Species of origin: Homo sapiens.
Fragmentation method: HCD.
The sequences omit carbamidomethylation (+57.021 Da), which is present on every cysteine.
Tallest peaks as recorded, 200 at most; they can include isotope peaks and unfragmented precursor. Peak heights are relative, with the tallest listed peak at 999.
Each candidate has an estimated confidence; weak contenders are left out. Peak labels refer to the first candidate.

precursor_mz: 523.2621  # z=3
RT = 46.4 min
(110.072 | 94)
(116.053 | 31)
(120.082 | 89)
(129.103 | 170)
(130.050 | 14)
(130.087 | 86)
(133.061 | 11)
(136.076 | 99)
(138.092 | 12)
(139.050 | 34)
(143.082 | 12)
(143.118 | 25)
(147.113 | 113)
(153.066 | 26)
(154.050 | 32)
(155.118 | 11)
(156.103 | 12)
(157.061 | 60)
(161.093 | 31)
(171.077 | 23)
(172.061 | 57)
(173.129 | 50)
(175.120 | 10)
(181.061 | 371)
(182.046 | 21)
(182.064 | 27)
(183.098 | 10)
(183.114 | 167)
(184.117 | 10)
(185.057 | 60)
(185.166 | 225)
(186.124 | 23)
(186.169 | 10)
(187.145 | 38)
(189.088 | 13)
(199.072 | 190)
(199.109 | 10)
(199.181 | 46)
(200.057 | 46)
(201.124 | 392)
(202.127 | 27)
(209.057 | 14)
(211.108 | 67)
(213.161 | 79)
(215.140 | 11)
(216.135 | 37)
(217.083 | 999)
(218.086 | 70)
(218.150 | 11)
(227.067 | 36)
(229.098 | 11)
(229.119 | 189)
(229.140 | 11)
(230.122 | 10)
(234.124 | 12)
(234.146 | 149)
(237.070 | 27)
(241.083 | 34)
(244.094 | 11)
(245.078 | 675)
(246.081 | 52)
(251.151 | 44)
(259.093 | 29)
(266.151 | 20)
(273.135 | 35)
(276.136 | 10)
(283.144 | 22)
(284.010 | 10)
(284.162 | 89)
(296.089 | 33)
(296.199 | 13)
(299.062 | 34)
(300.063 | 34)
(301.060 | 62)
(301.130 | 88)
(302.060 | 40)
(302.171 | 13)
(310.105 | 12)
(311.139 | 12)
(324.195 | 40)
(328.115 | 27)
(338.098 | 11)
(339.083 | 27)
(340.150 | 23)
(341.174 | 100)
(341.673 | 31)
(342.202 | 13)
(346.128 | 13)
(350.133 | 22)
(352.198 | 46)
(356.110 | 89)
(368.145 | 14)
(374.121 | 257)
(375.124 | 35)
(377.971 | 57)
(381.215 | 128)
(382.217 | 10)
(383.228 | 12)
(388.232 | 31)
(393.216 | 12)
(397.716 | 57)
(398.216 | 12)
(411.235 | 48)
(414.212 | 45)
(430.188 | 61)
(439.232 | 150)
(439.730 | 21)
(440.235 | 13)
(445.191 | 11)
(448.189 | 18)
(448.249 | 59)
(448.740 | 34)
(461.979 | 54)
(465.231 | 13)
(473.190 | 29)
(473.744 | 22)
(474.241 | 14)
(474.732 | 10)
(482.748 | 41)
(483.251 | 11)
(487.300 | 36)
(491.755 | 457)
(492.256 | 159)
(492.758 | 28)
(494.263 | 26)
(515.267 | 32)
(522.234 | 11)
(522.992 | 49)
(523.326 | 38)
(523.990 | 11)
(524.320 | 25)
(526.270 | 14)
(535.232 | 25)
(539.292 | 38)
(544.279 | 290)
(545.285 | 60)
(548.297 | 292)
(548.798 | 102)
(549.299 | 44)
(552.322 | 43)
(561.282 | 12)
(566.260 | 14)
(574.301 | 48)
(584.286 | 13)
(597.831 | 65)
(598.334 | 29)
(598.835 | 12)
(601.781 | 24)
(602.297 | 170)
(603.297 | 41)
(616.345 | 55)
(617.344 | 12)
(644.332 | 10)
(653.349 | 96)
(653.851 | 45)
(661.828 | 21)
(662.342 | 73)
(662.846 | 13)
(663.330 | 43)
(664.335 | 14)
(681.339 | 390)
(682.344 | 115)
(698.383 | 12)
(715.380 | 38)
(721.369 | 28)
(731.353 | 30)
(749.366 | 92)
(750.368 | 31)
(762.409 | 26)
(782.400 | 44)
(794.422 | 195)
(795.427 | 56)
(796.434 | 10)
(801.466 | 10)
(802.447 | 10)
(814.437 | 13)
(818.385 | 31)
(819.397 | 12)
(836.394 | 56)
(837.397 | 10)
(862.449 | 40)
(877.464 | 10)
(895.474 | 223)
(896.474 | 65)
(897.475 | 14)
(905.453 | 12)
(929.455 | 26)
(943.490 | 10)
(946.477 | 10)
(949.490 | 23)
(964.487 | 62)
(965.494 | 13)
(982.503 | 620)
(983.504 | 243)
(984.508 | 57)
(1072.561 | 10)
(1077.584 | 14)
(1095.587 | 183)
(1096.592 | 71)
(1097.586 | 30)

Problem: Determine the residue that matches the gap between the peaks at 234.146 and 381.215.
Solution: They sit 147.069 apart, and that matches phenylalanine (F) (residue mass 147.068).

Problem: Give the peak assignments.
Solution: 147.11 -> y1 +K | 234.15 -> y2 +S | 381.22 -> y3 +F | 544.28 -> y4 +Y | 681.34 -> y5 +H | 341.17 -> y5++ | 794.42 -> y6 +L | 397.72 -> y6++ | 895.47 -> y7 +T | 982.50 -> y8 +S | 491.76 -> y8++ | 1095.59 -> y9 +I | 548.30 -> y9++ | 597.83 -> y10++ +V | 245.08 -> b2 +DE | 374.12 -> b3 +E | 473.19 -> b4 +V | 129.10 -> y1-H2O | 130.09 -> y1-NH3 | 216.14 -> y2-H2O | 526.27 -> y4-H2O | 663.33 -> y5-H2O | 877.46 -> y7-H2O | 439.23 -> y7-H2O++ | 964.49 -> y8-H2O | 482.75 -> y8-H2O++ | 1077.58 -> y9-H2O | 539.29 -> y9-H2O++ | 653.35 -> y11-H2O++ | 227.07 -> b2-H2O | 356.11 -> b3-H2O | 217.08 -> a2 | 346.13 -> a3 | 445.19 -> a4 | 161.09 -> int ST-CO | 171.08 -> int ST-H2O | 173.13 -> int IS-CO | 183.11 -> int IS-H2O | 185.17 -> int VI-CO | 187.15 -> int TL-CO | 189.09 -> int ST | 201.12 -> int IS | 211.11 -> int EV-H2O | 213.16 -> int VI | 215.14 -> int TL | 229.12 -> int EV | 241.08 -> int EE-H2O | 251.15 -> int LH | 259.09 -> int EE | 273.14 -> int HY-CO | 283.14 -> int YF-CO | 284.16 -> int IST-H2O | 301.13 -> int HY | 302.17 -> int IST | 311.14 -> int YF | 324.20 -> int EVI-H2O | 342.20 -> int EVI | 352.20 -> int TLH | 414.21 -> int LHY | 515.27 -> int TLHY | 535.23 -> int HYFS | 561.28 -> int LHYF | 110.07 -> H immonium | 120.08 -> F immonium | 136.08 -> Y immonium | 184.12 -> int IS-H2O isotope | 186.17 -> int VI-CO isotope | 202.13 -> int IS isotope | 218.09 -> a2 isotope | 230.12 -> int EV isotope | 246.08 -> b2 isotope | 341.67 -> y5++ isotope | 375.12 -> b3 isotope | 382.22 -> y3 isotope | 398.22 -> y6++ isotope | 439.73 -> y7-H2O++ isotope | 440.24 -> y7-H2O++ 2nd isotope | 483.25 -> y8-H2O++ isotope | 492.26 -> y8++ isotope | 492.76 -> y8++ 2nd isotope | 545.29 -> y4 isotope | 548.80 -> y9++ isotope | 549.30 -> y9++ 2nd isotope | 598.33 -> y10++ isotope | 598.84 -> y10++ 2nd isotope | 653.85 -> y11-H2O++ isotope | 664.34 -> y5-H2O isotope | 682.34 -> y5 isotope | 795.43 -> y6 isotope | 796.43 -> y6 2nd isotope | 896.47 -> y7 isotope | 897.48 -> y7 2nd isotope | 965.49 -> y8-H2O isotope | 983.50 -> y8 isotope | 984.51 -> y8 2nd isotope | 1096.59 -> y9 isotope | 1097.59 -> y9 2nd isotope

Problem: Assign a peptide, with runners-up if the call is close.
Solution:
  DEEVISTLHYFSK - 99%

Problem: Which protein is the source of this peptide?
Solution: DCC-interacting protein 13-beta (APPL2, Q8NEU8), residues 79 to 91.

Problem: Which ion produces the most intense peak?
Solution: The ion observed at m/z 217.083 is a2. It represents the first 2 residues (DE), charge 1+, minus CO.

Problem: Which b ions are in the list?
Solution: b2, b3 and b4.

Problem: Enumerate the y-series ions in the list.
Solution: y1, y2, y3, y4, y5, y6, y7, y8, y9 and y10.